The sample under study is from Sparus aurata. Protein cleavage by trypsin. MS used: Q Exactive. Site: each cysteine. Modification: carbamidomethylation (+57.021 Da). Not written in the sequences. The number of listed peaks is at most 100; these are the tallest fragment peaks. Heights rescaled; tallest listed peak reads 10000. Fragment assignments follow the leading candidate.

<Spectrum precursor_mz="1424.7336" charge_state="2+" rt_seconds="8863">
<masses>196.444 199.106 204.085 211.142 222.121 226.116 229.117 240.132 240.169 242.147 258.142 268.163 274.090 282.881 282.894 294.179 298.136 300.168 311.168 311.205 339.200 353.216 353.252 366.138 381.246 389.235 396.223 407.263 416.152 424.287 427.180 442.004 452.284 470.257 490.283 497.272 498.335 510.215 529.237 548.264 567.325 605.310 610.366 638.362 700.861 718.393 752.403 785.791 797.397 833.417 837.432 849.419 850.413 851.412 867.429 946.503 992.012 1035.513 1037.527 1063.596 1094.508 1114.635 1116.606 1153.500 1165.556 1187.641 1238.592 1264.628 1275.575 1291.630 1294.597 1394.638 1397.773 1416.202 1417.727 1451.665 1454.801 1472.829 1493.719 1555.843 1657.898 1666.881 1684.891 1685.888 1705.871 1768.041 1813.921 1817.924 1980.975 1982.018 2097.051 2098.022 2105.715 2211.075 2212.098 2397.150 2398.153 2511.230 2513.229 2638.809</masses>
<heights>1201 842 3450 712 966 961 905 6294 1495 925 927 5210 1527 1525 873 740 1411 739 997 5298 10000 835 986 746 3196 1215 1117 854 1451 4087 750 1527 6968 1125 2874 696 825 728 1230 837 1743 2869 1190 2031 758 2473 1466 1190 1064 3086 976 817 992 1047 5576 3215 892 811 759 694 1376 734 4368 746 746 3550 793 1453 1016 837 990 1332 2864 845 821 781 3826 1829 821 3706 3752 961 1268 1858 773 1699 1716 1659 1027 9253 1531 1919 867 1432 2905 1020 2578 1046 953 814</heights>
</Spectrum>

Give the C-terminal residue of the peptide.
Lysine (K).

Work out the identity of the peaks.
389.235: y3+, 490.283: y4+, 605.310: y5+, 718.393: y6+, 833.417: y7+, 946.503: y8+, 1116.606: y10+, 1187.641: y11+, 1397.773: y13+, 1454.801: y14+, 1555.843: y15+, 1684.891: y16+, 1813.921: y17+, 1982.018: y19+, 2097.051: y20+, 2211.075: y21+, 2397.150: y22+, 240.132: b3+, 339.200: b4+, 452.284: b5+, 638.362: b6+, 752.403: b7+, 867.429: b8+, 1035.513: b10+, 1394.638: b13+, 1451.665: b14+, 258.142: y2-H2O+, 1666.881: y16-H2O+, 222.121: b3-H2O+, 849.419: b8-H2O+, 1275.575: b12-H2O+, 311.205: a4+, 424.287: a5+, 610.366: a6+, 1416.202: precursor-NH3++, 211.142: internal PI, 229.117: internal LD, 242.147: internal IAG, 268.163: internal PAV, 298.136: internal PAE, 300.168: internal IW, 381.246: internal PAVI, 416.152: internal WND, 427.180: internal PAEE, 529.237: internal IWND, 567.325: internal PAVIW, 1685.888: y16+ iso1, 2398.153: y22+ iso1

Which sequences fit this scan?
APAVIWNDPAEETGPIAGILDIDTLEK
Confidence in the match: 0.99